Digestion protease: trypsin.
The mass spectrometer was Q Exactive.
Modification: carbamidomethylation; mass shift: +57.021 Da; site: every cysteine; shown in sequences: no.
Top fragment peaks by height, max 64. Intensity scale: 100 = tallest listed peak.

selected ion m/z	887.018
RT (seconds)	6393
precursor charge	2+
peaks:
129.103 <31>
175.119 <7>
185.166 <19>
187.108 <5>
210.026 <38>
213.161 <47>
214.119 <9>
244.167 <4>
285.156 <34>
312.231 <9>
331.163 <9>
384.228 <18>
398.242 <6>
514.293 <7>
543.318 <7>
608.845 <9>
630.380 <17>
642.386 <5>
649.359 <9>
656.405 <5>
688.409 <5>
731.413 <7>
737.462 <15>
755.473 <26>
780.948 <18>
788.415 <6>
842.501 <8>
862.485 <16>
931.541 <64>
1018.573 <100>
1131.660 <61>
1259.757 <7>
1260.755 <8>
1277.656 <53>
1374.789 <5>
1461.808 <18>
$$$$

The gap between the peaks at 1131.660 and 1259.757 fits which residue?
Peak-to-peak difference 128.097; matches lysine (K), residue mass 128.095.

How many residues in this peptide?
Peptide length = 16 residues.

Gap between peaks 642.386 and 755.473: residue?
The residue mass of leucine or isoleucine (L/I) is 113.084, which matches the gap of 113.087.

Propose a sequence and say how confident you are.
1. VLVSDKLSPTAVQIFR, secure, 99%

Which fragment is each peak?
y1+ 175.119; a2+ 185.166; int VS 187.108; b2+ 213.161; b3+ 312.231; int SDK 331.163; b5+ 514.293; y11++ 630.380; b6+ 642.386; y13++ 731.413; b7-H2O+ 737.462; b7+ 755.473; y14++ 780.948; b8+ 842.501; y8+ 931.541; y9+ 1018.573; y10+ 1131.660; y11+ 1259.757; y11+ 13C 1260.755; y12+ 1374.789; y13+ 1461.808

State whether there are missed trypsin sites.
1 (after K6).

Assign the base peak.
It is y9+ at m/z 1018.573: the last 9 residues (SPTAVQIFR), charge 1+.

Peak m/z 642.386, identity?
What appears at m/z 642.386 is b6+, namely the first 6 residues (VLVSDK), charge 1+.

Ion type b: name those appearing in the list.
b2, b3, b5, b6, b7 and b8.